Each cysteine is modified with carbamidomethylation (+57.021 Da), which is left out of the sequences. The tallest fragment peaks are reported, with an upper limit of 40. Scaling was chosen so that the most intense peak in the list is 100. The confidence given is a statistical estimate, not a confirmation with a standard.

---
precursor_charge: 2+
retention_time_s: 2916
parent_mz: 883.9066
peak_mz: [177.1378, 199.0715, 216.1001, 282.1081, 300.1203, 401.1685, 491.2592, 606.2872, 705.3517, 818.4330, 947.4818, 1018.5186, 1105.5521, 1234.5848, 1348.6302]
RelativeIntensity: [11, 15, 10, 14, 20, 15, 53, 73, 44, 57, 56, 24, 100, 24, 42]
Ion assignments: 199.0715 is b2-H2O, 216.1001 is TN internal, 300.1203 is b3-H2O, 401.1685 is b4-H2O, 491.2592 is y4, 606.2872 is y5, 705.3517 is y6, 818.4330 is y7, 947.4818 is y8, 1018.5186 is y9, 1105.5521 is y10, 1234.5848 is y11, 1348.6302 is y12
Rank 1: DTTTNESAELVDTNTR (almost certain)
Mods: none
Molecular formula: C69H115N21O33
Monoisotopic mass: 1765.7966 Da
Precursor error: +1.1 ppm
Backbone bonds with an ion: 9 of 15
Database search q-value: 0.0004
Source protein: EF-hand domain-containing protein (THAPSDRAFT_25206, B8CDW2)
Protein positions: 113-128
Residues whose order the peaks leave open: D1-T4, T13-R16

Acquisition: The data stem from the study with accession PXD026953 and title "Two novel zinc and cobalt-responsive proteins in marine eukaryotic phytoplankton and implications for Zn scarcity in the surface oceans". The sample: organism: Thalassiosira pseudonana; strain: CCMP1335; material: whole cells; treatment: cobalt added (no zinc); time: log phase; medium: EDTA-buffered trace metal seawater medium. Digest: trypsin. MS instrument: Q Exactive.